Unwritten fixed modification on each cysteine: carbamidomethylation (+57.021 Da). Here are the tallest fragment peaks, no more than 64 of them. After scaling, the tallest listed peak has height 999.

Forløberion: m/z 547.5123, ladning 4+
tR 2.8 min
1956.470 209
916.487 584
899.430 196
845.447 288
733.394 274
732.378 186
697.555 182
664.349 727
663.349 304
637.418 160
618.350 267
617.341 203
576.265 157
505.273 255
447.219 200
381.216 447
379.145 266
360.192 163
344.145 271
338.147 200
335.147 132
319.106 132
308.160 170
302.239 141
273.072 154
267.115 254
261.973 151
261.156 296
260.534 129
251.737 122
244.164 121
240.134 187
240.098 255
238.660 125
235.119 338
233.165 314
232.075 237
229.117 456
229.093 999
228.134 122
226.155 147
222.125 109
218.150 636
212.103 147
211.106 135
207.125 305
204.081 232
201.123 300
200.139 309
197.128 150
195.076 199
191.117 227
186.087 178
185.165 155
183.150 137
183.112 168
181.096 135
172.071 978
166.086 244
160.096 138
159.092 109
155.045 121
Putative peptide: NGGVCAFIDAEHALDVHYAK - 90%
Molecular formula: C96H143N27O30S
Theoretical neutral mass: 2186.0215 Da
Precursor error: -0.6 ppm
Cleavages seen: 7 of 19
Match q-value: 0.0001
Source protein: Protein RecA (recA, P42445)
Residues: 87-106
Precursor neutral mass: 2186.020 Da
Ions assigned: 155.05 is b2-17, 172.07 is b2, 200.14 is y2-18, 201.12 is y2-17, 218.15 is y2, 229.09 is b3, 338.15 is int AEH, 379.15 is int CAF, 381.22 is y3, 617.34 is y5, 845.45 is y7, 916.49 is y8

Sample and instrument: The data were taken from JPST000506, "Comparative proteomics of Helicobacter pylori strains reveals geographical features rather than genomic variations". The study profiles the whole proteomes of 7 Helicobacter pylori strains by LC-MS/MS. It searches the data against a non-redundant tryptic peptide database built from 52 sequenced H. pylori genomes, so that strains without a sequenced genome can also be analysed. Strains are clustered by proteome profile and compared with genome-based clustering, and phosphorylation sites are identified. Sample conditions: organism: Helicobacter pylori. The peptides come from proteins digested with trypsin.